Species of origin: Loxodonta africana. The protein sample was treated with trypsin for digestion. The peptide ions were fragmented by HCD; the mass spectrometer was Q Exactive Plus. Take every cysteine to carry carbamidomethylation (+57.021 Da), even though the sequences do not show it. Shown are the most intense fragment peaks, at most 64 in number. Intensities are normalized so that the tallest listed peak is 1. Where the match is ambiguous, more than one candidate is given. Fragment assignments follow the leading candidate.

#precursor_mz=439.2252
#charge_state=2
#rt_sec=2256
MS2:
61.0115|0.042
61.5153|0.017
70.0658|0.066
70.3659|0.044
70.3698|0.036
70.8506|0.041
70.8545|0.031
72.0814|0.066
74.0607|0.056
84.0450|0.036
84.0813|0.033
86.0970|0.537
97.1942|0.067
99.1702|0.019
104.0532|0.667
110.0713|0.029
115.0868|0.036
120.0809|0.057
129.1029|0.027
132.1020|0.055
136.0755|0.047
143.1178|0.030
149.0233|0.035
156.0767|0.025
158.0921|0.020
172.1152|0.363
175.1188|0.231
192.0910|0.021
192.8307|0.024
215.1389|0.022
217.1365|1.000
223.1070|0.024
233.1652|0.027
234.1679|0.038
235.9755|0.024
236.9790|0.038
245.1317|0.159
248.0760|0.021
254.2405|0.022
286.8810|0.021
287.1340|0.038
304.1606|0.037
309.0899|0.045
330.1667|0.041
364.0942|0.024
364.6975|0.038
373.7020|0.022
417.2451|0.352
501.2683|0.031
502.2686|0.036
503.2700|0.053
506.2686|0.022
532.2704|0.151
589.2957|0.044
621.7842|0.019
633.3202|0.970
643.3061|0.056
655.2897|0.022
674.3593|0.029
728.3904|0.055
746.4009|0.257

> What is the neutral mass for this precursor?
The calculation (m/z − 1.00728) × 2 returns 876.436 Da.

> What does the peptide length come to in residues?
Residues: 7.

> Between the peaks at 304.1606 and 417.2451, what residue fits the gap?
Gap of 113.0845 observed, consistent with residue mass 113.0841 for leucine or isoleucine (L/I).

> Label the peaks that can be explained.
[(74.0607, "imm. T"), (84.0450, "imm. E-H2O"), (86.0970, "imm. L/I"), (104.0532, "imm. M"), (158.0921, "y1-NH3"), (175.1188, "y1"), (215.1389, "internal LT"), (217.1365, "a2"), (245.1317, "b2"), (287.1340, "y2-NH3"), (304.1606, "y2"), (330.1667, "internal LTD"), (364.6975, "y6-H2O++"), (373.7020, "y6++"), (417.2451, "y3"), (532.2704, "y4"), (633.3202, "y5"), (728.3904, "y6-H2O"), (746.4009, "y6")]

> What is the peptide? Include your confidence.
MLTDLER (prob. 0.99)

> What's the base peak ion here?
Ion a2 is the peak at m/z 217.1365: the first 2 residues (ML), charge 1+, minus CO.

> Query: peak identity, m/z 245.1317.
At m/z 245.1317 the ion is b2, which denotes the first 2 residues (ML), charge 1+.

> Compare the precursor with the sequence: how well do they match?
By calculation the m/z is 439.2260, which means an error of -1.9 ppm.